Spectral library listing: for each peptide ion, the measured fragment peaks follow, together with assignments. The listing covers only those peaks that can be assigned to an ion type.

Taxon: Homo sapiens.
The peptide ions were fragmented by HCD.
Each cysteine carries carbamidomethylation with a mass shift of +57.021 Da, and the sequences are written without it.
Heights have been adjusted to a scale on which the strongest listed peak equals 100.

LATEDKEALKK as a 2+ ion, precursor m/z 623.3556
86.097 58 [Imm-L/I]
101.108 6 [Imm-K]
102.055 6 [Imm-E]
129.102 100 [y(1)-H2O]
130.086 29 [y(1)-NH3]
147.113 43 [y(1)]
157.133 20 [a(2)]
185.128 18 [b(2)]
275.208 13 [y(2)]
286.176 4 [b(3)]
416.250 3 [y(7)^2+]
459.328 6 [y(4)]
471.769 3 [y(8)-H2O^2+]
480.772 3 [y(8)^2+]
522.287 8 [y(9)-H2O^2+]
531.295 30 [y(9)^2+]
557.807 9 [y(10)-H2O^2+]
566.814 47 [y(10)^2+]
588.372 7 [y(5)]
614.346 19 [precursor-H2O^2+]
716.461 7 [y(6)]
787.382 9 [b(7)]
831.488 9 [y(7)]
858.420 9 [b(8)]
960.531 10 [y(8)]
971.499 7 [b(9)]
1061.583 17 [y(9)]
1132.618 8 [y(10)]
Confidence: 0.99

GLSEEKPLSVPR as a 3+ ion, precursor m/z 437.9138
102.055 2 [Imm-E]
143.118 75 [a(2)]
158.093 1 [y(1)-NH3]
171.113 12 [b(2)]
175.119 8 [y(1)]
183.150 3 [int. PL-CO]
189.088 14 [int. SE-CO]
201.124 4 [int. LS]
211.145 1 [int. PL]
217.083 18 [int. SE]
240.135 30 [b(3)-H2O]
255.146 7 [y(2)-NH3]
258.145 5 [b(3)]
272.172 13 [y(2)]
280.166 1 [int. PLS-H2O]
298.177 1 [int. PLS]
328.113 1 [int. SEE-H2O]
334.709 6 [y(6)^2+]
346.126 6 [int. SEE]
371.242 4 [y(3)]
398.756 6 [y(7)^2+]
454.271 3 [y(8)-H2O^2+]
458.273 18 [y(4)]
463.277 4 [y(8)^2+]
518.793 5 [y(9)-H2O^2+]
562.311 2 [y(10)-H2O^2+]
571.315 19 [y(10)^2+]
571.359 8 [y(5)]
650.400 1 [y(6)-H2O]
651.385 1 [y(6)-NH3]
668.410 100 [y(6)]
796.503 5 [y(7)]
925.549 7 [y(8)]
Confidence: 0.99

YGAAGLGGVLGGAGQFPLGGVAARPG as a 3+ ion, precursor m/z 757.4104
157.097 3 [int. GV]
171.113 9 [int. GL]
173.092 6 [y(2)]
183.150 19 [int. PL-CO]
185.165 8 [int. VL-CO]
186.087 7 [int. GQ]
211.144 9 [int. PL]
213.161 4 [int. VL]
221.093 3 [b(2)]
228.135 5 [int. GLG]
245.130 5 [int. FP]
257.126 4 [int. AGQ]
268.165 6 [int. PLG]
285.157 10 [int. GLGG]
292.130 6 [b(3)]
325.189 6 [int. PLGG]
400.232 5 [y(4)]
447.762 19 [y(10)^2+]
471.268 13 [y(5)]
505.281 5 [a(6)]
521.299 4 [y(11)^2+]
533.278 4 [b(6)]
570.338 5 [y(6)]
627.358 15 [y(7)]
684.379 55 [y(8)]
728.370 7 [b(9)-H2O]
746.384 7 [b(9)]
797.465 21 [y(9)]
841.460 4 [b(10)-H2O]
859.473 7 [b(10)]
894.516 100 [y(10)]
916.486 4 [b(11)]
955.493 5 [b(12)-H2O]
973.513 8 [b(12)]
1041.586 13 [y(11)]
1044.554 6 [b(13)]
1101.581 6 [b(14)]
1229.637 16 [b(15)]
1376.693 8 [b(16)]
Confidence: 0.90

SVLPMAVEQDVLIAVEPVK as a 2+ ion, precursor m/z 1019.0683
129.102 10 [y(1)-H2O]
130.086 7 [y(1)-NH3]
143.118 5 [int. AV-CO]
147.113 20 [y(1)]
159.113 46 [a(2)]
169.134 13 [int. PV-CO]
171.113 3 [int. AV]
183.149 6 [int. LP-CO]
187.108 48 [b(2)]
197.128 12 [int. PV]
201.106 69 [int. PM-CO]
203.085 3 [int. MA]
211.143 4 [int. LP]
213.162 3 [int. VL]
227.176 4 [int. LI]
229.100 73 [int. PM]
246.182 7 [y(2)]
282.181 14 [b(3)-H2O]
300.137 100 [int. PMA]
300.192 10 [b(3)]
325.222 3 [y(3)-H2O]
343.234 87 [y(3)]
379.237 3 [b(4)-H2O]
397.243 5 [b(4)]
399.206 38 [int. PMAV]
454.265 44 [y(4)-H2O]
472.276 24 [y(4)]
528.247 23 [int. PMAVE]
571.345 22 [y(5)]
581.313 6 [b(6)-H2O]
642.384 62 [y(6)]
656.307 7 [int. PMAVEQ]
680.377 5 [b(7)-H2O]
755.475 27 [y(7)]
868.552 24 [y(8)]
967.625 23 [y(9)]
1082.646 27 [y(10)]
1193.678 4 [y(11)-NH3]
1194.686 4 [y(11)-NH3 M+1]
1210.703 30 [y(11)]
1321.747 6 [y(12)-H2O]
1339.752 54 [y(12)]
1438.815 29 [y(13)]
1509.856 20 [y(14)]
Confidence: 0.99